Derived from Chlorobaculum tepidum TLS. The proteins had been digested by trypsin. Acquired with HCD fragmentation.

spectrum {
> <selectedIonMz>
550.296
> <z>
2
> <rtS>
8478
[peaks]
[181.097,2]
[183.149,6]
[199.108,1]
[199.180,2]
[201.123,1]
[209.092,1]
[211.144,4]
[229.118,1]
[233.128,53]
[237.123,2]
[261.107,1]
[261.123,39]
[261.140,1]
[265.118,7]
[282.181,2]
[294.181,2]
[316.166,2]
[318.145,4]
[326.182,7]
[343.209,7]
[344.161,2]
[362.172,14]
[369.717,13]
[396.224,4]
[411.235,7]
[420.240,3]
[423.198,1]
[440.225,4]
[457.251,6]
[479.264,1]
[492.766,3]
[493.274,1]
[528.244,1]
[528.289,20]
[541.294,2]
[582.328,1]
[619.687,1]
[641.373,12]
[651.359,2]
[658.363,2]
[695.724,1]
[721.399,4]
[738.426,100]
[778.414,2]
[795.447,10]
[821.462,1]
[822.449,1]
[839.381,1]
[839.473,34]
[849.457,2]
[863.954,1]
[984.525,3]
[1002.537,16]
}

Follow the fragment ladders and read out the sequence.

Precursor neutral mass is 1098.577 Da (m/z 550.296, charge state 2+).

We read the y series from the C-terminus, starting from water plus a proton (19.018):
y? 343.209: +324.191 = a gap (residues unknown)
y? 457.251: +114.042 = N
y? 528.289: +71.038 = A
y? 641.373: +113.084 = L/I
y? 738.426: +97.053 = P
y? 839.473: +101.047 = T
y? 1002.537: +163.064 = Y
Delta mass, final y ion to intact peptide (MH+): 97.05 = P

The b ions, taken from the N-terminus, build up from a proton (1.007):
b2 261.123: +260.116 = a gap that fits L/I + M(+15.99), or P + Y (order open)
b3 362.172: +101.049 = T

Reading, N- to C-terminus: PYTPLAN[324.191] (unresolved stretches are given as masses). Mass does not tell L from I, so L stands for either.

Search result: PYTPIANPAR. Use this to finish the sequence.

Gap 324.191 -> PAR (324.191)
The whole peptide comes to 1098.582 Da, against 1098.577 measured.

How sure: high
Ion assignments: 181.10 int(TP-H2O), 183.15 int(PI-CO), 199.11 int(TP), 211.14 int(PI), 233.13 a_2, 237.12 int(YT-CO), 261.12 b_2, 265.12 int(YT), 282.18 int(PIA), 326.18 y_3-NH3, 343.21 y_3, 344.16 b_3-H2O, 362.17 b_3, 369.72 y_7 2+, 396.22 int(PIAN), 411.24 y_8-H2O 2+, 420.24 y_8 2+, 440.23 y_4-NH3, 457.25 y_4, 492.77 y_9-H2O 2+, 493.27 int(PIANP), 528.29 y_5, 541.29 prec-H2O 2+, 641.37 y_6, 721.40 y_7-NH3, 738.43 y_7, 821.46 y_8-H2O, 822.45 y_8-NH3, 839.47 y_8, 984.53 y_9-H2O, 1002.54 y_9